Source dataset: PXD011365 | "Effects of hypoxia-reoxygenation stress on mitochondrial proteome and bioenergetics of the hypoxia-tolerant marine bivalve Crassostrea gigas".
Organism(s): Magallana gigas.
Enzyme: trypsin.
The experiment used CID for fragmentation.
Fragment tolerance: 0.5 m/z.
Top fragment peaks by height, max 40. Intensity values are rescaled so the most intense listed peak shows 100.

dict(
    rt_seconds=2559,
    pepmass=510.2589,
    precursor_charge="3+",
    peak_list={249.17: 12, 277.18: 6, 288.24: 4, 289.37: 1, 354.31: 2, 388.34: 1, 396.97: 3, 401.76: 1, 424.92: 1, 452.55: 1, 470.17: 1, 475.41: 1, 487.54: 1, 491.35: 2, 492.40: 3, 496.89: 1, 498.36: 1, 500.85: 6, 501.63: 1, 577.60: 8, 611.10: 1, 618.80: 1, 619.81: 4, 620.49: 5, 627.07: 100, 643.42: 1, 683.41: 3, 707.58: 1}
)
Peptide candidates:
#1 YIVSYLEKDNER, 90%
Chemical formula: C68H105N17O23; Error: -1.3 ppm; Explained intensity: 74%; Backbone bonds with an ion: 3 of 11; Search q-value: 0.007; Species: Magallana gigas; Observed mass: 1527.755 Da; Order not shown by the fragments: S4-R12
Identified fragments:
  249.17 a(2)
  277.18 b(2)
  577.60 y(9)++
  627.07 y(10)++
  683.41 y(11)++